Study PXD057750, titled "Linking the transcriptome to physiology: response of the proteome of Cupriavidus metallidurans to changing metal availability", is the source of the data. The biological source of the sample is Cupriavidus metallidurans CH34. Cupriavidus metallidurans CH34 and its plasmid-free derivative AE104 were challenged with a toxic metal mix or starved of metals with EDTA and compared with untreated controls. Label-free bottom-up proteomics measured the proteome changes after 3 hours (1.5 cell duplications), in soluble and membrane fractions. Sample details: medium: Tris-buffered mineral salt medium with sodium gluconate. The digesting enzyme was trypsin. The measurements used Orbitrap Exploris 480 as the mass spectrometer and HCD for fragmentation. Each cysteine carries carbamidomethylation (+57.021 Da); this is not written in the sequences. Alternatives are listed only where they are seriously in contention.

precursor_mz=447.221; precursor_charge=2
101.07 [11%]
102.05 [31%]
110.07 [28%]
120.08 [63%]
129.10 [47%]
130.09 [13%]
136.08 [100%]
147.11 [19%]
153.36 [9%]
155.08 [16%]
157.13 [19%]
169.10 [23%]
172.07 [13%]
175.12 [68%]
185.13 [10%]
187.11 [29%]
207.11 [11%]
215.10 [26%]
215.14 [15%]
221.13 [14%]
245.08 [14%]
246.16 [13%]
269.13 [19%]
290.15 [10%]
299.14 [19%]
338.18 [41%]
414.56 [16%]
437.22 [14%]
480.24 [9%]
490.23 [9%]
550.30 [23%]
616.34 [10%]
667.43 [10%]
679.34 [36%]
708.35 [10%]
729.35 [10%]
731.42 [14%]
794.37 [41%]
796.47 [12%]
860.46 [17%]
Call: VDEIFDR, probability 99%
Formula: C39H60N10O14
Calculated mass: 892.4290 Da
Intensity explained: 37%
Bonds covered: 6 of 6
Measured neutral mass: 892.427 Da
Peak identities: Imm-E = 102.05; Imm-F = 120.08; y1 = 175.12; a2 = 187.11; b2 = 215.10; y2 = 290.15; y3 = 437.22; y4 = 550.30; y5 = 679.34; y6 = 794.37